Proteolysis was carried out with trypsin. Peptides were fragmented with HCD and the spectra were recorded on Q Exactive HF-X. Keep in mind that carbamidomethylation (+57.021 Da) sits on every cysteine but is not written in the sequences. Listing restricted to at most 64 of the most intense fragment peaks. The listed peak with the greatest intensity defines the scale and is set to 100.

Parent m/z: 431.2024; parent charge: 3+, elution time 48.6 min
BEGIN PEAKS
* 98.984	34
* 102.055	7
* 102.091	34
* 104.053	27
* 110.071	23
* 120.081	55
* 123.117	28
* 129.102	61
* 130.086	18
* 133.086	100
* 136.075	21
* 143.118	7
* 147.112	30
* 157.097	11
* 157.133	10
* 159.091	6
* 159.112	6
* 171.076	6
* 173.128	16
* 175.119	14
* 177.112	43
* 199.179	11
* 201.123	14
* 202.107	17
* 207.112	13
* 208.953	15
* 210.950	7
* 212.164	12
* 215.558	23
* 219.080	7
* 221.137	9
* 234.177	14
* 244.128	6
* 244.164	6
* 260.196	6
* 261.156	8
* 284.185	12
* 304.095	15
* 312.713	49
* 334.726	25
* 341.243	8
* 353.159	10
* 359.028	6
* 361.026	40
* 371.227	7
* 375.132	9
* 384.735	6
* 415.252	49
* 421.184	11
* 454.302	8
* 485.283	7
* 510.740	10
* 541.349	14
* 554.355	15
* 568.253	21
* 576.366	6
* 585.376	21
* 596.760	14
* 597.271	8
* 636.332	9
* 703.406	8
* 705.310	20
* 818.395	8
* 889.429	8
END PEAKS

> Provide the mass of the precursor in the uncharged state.
The value is 1290.585 Da, the product of (m/z − 1.00728) and 3.

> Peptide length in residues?
The peptide has 11 residues.

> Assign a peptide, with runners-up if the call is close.
VGDMALHFCNK
P(correct): 99%

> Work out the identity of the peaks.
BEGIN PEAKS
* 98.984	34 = n/a
* 102.055	7 = n/a
* 102.091	34 = n/a
* 104.053	27 = immonium M
* 110.071	23 = immonium H
* 120.081	55 = immonium F
* 123.117	28 = n/a
* 129.102	61 = a2
* 130.086	18 = y1-NH3
* 133.086	100 = n/a
* 136.075	21 = n/a
* 143.118	7 = n/a
* 147.112	30 = y1
* 157.097	11 = b2
* 157.133	10 = n/a
* 159.091	6 = n/a
* 159.112	6 = n/a
* 171.076	6 = n/a
* 173.128	16 = n/a
* 175.119	14 = n/a
* 177.112	43 = n/a
* 199.179	11 = n/a
* 201.123	14 = n/a
* 202.107	17 = n/a
* 207.112	13 = n/a
* 208.953	15 = n/a
* 210.950	7 = n/a
* 212.164	12 = n/a
* 215.558	23 = n/a
* 219.080	7 = n/a
* 221.137	9 = n/a
* 234.177	14 = n/a
* 244.128	6 = a3
* 244.164	6 = n/a
* 260.196	6 = n/a
* 261.156	8 = y2
* 284.185	12 = n/a
* 304.095	15 = int. GDM
* 312.713	49 = n/a
* 334.726	25 = n/a
* 341.243	8 = n/a
* 353.159	10 = y5^2+
* 359.028	6 = n/a
* 361.026	40 = n/a
* 371.227	7 = n/a
* 375.132	9 = int. GDMA
* 384.735	6 = n/a
* 415.252	49 = n/a
* 421.184	11 = y3
* 454.302	8 = n/a
* 485.283	7 = n/a
* 510.740	10 = y8^2+
* 541.349	14 = n/a
* 554.355	15 = n/a
* 568.253	21 = y4
* 576.366	6 = n/a
* 585.376	21 = n/a
* 596.760	14 = y10^2+
* 597.271	8 = n/a
* 636.332	9 = n/a
* 703.406	8 = n/a
* 705.310	20 = y5
* 818.395	8 = y6
* 889.429	8 = y7
END PEAKS

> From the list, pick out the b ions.
b2.

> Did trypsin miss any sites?
No, none.